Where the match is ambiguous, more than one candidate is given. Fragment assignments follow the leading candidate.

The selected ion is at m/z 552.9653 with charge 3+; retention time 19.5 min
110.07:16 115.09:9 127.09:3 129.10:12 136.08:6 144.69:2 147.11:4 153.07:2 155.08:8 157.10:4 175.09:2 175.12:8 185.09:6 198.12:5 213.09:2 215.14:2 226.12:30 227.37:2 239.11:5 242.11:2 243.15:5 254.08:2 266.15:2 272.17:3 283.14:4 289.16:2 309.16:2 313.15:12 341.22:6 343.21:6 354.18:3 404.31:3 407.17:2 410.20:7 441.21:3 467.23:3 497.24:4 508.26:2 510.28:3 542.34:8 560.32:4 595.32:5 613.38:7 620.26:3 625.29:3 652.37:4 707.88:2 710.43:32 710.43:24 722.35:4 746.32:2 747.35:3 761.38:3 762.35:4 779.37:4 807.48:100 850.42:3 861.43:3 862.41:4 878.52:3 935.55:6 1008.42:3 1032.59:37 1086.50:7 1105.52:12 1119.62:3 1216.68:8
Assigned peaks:
mz,ion
127.09,GP-CO internal
155.08,GP internal
157.10,SP-CO internal
175.12,y1+
185.09,SP internal
198.12,a3+
226.12,b3+
242.11,SPG internal
266.15,APP internal
283.14,GPQ internal
313.15,PQS internal
343.21,y3+
354.18,b4+
410.20,PQSP internal
441.21,b5+
497.24,PQSPS internal
510.28,y16+++
542.34,y5+
560.32,y12++
613.38,y6+
625.29,b7+
652.37,y14++
707.88,y15-NH3++
710.43,y7+
722.35,b8+
762.35,b9-NH3+
779.37,b9+
807.48,y8+
850.42,b10+
878.52,y9+
935.55,y10+
1032.59,y11+
1119.62,y12+
1216.68,y13+
Top candidate: AGPQSPSPGAPPAAKPAR, probability 0.99
Modified residues: none
Calculated mass: 1655.8744 Da
Explained intensity: 67%
Backbone bonds with an ion: 14 of 17
Species: Homo sapiens

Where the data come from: The biological material was derived from Homo sapiens. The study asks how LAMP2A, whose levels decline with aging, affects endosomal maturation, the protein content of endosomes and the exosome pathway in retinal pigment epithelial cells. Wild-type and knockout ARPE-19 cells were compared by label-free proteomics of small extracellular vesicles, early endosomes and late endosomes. Sample conditions: strain: ARPE-19; material: late endosomes; genotype: wild type. Protein digestion was performed with trypsin. Measured on Q Exactive HF.